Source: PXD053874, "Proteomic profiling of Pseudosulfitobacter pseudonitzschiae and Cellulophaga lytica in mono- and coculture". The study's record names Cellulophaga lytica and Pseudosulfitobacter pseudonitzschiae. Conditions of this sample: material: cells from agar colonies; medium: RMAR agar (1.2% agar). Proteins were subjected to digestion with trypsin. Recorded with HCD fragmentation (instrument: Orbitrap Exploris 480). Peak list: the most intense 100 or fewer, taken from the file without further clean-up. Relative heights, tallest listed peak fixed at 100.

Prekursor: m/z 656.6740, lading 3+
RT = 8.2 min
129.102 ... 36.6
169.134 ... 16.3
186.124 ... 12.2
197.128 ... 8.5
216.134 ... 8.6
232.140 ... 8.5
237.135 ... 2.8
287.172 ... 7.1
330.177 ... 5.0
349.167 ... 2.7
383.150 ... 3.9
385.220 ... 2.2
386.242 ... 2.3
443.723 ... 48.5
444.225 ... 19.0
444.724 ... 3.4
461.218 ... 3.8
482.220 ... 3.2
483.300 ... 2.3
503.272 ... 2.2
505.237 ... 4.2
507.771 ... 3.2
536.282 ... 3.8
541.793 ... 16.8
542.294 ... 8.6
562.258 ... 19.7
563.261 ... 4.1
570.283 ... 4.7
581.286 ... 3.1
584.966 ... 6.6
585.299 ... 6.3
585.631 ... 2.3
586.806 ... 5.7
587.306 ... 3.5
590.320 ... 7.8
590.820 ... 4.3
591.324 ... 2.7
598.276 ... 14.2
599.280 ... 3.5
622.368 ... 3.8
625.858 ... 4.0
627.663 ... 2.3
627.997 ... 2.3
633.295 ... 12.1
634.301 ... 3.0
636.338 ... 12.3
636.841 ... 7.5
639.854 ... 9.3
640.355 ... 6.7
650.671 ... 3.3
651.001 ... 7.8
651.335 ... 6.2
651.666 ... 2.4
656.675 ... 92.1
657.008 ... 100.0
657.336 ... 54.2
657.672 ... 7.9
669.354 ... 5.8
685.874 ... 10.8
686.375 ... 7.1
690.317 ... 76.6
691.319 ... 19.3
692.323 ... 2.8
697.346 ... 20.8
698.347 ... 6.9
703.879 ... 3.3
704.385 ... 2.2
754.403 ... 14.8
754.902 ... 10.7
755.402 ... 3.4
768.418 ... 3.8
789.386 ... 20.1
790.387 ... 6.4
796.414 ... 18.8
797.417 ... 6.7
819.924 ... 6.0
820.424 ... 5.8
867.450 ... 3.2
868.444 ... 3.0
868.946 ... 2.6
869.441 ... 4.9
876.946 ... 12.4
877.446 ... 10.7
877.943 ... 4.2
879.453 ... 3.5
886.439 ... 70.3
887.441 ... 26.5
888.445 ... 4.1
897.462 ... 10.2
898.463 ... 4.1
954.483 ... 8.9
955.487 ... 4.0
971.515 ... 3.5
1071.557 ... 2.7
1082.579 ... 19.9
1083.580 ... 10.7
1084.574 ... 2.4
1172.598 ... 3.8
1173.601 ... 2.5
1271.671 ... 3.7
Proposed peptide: SKNMHVVTGKPVGAGGSEGR - confident, 99%
Elemental formula: C81H138N28O27S
Monoisotopic mass: 1967.0007 Da
Observed mass: 1967.000 Da
Ions assigned: int. PV-CO 169.134, int. GK 186.124, int. PV 197.128, b2 216.134, y2 232.140, int. HV 237.135, int. TGK 287.172, b3 330.177, int. NMH 383.150, int. VTGK 386.242, y10 2+ 443.723, y10 2+ isotope 444.225, y10 2+ 2nd isotope 444.724, b4 461.218, int. NMHV 482.220, y5 505.237, y11 2+ 507.771, y12 2+ 536.282, b10 2+ 541.793, b10 2+ isotope 542.294, y6 562.258, y6 isotope 563.261, a5 570.283, y18 3+ 584.966, y18 3+ isotope 585.299, y18 3+ 2nd isotope 585.631, y13 2+ 586.806, y13 2+ isotope 587.306, b11 2+ 590.320, b11 2+ isotope 590.820, b11 2+ 2nd isotope 591.324, b5 598.276, b5 isotope 599.280, y19 3+ 627.663, y19 3+ isotope 627.997, y7 633.295, y7 isotope 634.301, y14 2+ 636.338, y14 2+ isotope 636.841, b12 2+ 639.854, b12 2+ isotope 640.355, precursor-H2O 3+ 650.671, precursor-NH3 3+ 651.001, precursor-NH3 3+ isotope 651.335, precursor-NH3 3+ 2nd isotope 651.666, precursor 3+ 656.675, precursor 3+ isotope 657.008, a6 669.354, y15 2+ 685.874, y15 2+ isotope 686.375, y8 690.317, y8 isotope 691.319, y8 2nd isotope 692.323, b6 697.346, b6 isotope 698.347, b14 2+ 703.879, b14 2+ isotope 704.385, y16 2+ 754.403, y16 2+ isotope 754.902, y16 2+ 2nd isotope 755.402, a7 768.418, y9 789.386, y9 isotope 790.387, b7 796.414, b7 isotope 797.417, y17 2+ 819.924, y17 2+ isotope 820.424, y18 2+ 876.946, y18 2+ isotope 877.446, y18 2+ 2nd isotope 877.943, b8-H2O 879.453, y10 886.439, y10 isotope 887.441, y10 2nd isotope 888.445, b8 897.462, b8 isotope 898.463, b9 954.483, b9 isotope 955.487, y12 1071.557, b10 1082.579, b10 isotope 1083.580, b10 2nd isotope 1084.574, y13 1172.598, y13 isotope 1173.601, y14 1271.671